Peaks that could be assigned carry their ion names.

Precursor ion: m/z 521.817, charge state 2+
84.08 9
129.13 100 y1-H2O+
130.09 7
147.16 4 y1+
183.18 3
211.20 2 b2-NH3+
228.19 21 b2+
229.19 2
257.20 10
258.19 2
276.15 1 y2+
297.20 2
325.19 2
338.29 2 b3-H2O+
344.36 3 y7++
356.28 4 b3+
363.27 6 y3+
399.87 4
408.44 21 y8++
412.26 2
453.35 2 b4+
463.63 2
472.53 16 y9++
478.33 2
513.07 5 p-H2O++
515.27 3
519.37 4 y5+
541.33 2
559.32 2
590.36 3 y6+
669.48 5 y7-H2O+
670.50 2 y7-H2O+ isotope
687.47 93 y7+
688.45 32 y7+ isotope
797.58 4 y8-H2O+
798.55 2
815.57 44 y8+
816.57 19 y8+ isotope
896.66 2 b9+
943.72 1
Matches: {"VKKPAGVSEK": "firm"}
Modifications: none
Bond coverage: 8 of 9
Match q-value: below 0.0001
Taxon: Toxoplasma gondii
Measured neutral mass: 1041.619 Da

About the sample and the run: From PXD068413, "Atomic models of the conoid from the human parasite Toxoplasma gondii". The sample derives from Toxoplasma gondii. Protease: trypsin. Tandem mass spectra were obtained on Orbitrap Eclipse. The fragment scans are low resolution (about ±0.5 m/z).